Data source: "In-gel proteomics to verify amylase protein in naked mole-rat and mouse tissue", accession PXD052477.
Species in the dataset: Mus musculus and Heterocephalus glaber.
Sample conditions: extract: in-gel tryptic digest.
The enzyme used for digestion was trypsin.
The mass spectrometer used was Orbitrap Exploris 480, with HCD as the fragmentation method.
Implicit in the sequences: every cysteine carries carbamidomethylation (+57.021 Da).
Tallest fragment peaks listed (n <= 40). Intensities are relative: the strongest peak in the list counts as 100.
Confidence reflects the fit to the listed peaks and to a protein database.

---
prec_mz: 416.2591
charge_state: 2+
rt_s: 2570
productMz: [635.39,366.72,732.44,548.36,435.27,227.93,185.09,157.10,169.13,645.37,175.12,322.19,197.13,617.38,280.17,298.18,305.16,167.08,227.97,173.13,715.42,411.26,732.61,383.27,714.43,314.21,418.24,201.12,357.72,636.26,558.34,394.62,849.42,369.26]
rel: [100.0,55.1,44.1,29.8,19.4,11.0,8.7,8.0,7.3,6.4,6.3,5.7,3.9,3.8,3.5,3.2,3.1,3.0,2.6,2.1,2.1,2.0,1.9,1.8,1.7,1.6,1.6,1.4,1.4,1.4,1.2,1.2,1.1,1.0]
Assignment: VPSLLFR (0.99)
Formula: C40H66N10O9; Calculated monoisotopic mass: 830.5014 Da; Error: +2.7 ppm; Share of listed intensity explained: 91%; Bond coverage: 6 of 6; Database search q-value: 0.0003; Taxon: Heterocephalus glaber
Assignments:
mz,ion
157.10,int(PS-CO)
167.08,int(PS-H2O)
169.13,a2
173.13,int(SL-CO)
175.12,y1
185.09,int(PS)
197.13,b2
201.12,int(SL)
280.17,int(PSL-H2O)
298.18,int(PSL)
305.16,y2-NH3
314.21,int(SLL)
322.19,y2
357.72,y6-H2O++
366.72,y6++
411.26,int(PSLL)
418.24,y3-NH3
435.27,y3
548.36,y4
617.38,y5-H2O
635.39,y5
714.43,y6-H2O
732.44,y6